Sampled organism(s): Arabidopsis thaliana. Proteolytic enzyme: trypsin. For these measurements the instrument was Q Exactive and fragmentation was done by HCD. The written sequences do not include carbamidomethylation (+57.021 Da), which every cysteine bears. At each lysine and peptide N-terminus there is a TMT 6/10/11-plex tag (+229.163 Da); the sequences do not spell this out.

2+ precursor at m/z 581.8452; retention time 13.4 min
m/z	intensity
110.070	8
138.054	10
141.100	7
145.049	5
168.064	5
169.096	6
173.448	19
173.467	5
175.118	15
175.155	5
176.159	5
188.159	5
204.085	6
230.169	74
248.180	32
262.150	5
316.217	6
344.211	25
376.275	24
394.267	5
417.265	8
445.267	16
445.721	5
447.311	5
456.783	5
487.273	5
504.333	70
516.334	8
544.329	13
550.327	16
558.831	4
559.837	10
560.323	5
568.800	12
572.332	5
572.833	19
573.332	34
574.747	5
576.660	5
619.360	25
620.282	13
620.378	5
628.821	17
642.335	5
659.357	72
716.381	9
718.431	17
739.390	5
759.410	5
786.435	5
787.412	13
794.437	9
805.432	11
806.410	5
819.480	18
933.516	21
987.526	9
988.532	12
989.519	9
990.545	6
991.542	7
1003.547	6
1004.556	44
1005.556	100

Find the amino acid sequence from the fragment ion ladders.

Precursor: m/z 581.8452; charge: 2+; neutral mass: 1161.676 Da.

y ladder, read from the C-terminal end, beginning with water plus a proton (19.018):
y1 376.275: +357.257 = K(+229.16)
y2 447.311: +71.036 = A
y3 504.333: +57.022 = G
y4 619.360: +115.027 = D
y5 718.431: +99.071 = V
y6 819.480: +101.049 = T
From the final y ion to the whole peptide (MH+): 343.20 = N with the terminal +229.16

b series, N-terminal residue first, counted from a proton (1.007):
b1 344.211: +343.204 = N with the terminal +229.16
b2 445.267: +101.056 = T
b3 544.329: +99.062 = V
b4 659.357: +115.028 = D
b5 716.381: +57.024 = G
b6 787.412: +71.031 = A
Last b ion to whole peptide (MH+, less water): 357.26 = K(+229.16)

The matched sequence, NTVDGAK, has a theoretical mass of 1161.676 Da.

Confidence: high
Ion assignments: whole tag = 230.17 | a1 = 316.22 | b1 = 344.21 | y1 = 376.28 | a2 = 417.27 | b2 = 445.27 | y2 = 447.31 | y3 = 504.33 | a3 = 516.33 | b3 = 544.33 | prec-H2O 2+ = 572.83 | prec-NH3 2+ = 573.33 | y4 = 619.36 | b4-NH3 = 642.34 | b4 = 659.36 | b5 = 716.38 | y5 = 718.43 | b6 = 787.41 | y6 = 819.48